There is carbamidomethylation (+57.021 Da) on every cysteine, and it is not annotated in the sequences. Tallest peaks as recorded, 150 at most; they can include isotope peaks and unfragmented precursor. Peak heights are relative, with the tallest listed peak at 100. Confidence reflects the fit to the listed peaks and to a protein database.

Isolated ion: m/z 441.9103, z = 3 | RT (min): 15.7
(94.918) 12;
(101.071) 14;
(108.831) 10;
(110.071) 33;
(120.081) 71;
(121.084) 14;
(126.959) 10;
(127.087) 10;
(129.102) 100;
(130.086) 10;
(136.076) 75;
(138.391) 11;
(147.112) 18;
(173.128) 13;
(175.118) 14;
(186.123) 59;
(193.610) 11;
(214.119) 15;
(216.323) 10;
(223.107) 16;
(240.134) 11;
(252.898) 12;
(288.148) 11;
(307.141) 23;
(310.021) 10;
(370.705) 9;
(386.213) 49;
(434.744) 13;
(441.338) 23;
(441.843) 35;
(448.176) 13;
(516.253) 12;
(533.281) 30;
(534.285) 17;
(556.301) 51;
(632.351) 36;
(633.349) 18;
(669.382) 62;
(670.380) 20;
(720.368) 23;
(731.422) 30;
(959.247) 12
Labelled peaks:
ion	m/z
y1 +R	175.118
y4 +PGG	386.213
y4++	193.610
y5 +F	533.281
y6 +V	632.351
y7 +V	731.422
y8++ +H	434.744
y5-NH3	516.253
b2-H2O	240.134
b5-H2O++	288.148
imm(H)	110.071
imm(F)	120.081
imm(F) iso1	121.084
y5 iso1	534.285
y6 iso1	633.349
ID: EKPTHVVFPGGR
Assignment confidence: very strong, 98%
Modifications: none; Formula: C60H94N18O16; Theoretical neutral mass: 1322.7095 Da; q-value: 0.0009; From protein: Uncharacterized protein (ASPBRDRAFT_25073, A0A1L9V0E2); Position in protein: 80-91; Taxon: Aspergillus brasiliensis; Observed mass: 1322.709 Da; Order not fixed by the main ion series: E1-T4, P9-G11

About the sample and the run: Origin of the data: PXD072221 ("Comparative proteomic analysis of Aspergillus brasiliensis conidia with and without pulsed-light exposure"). Material from Aspergillus brasiliensis CBS 101740 was analysed. Proteins briefly migrated in SDS-PAGE, excised as a single band, cysteines alkylated, trypsin digested; label-free LC-MS/MS on a Q Exactive HF. Digestion protease: trypsin. The instrument used was Q Exactive HF.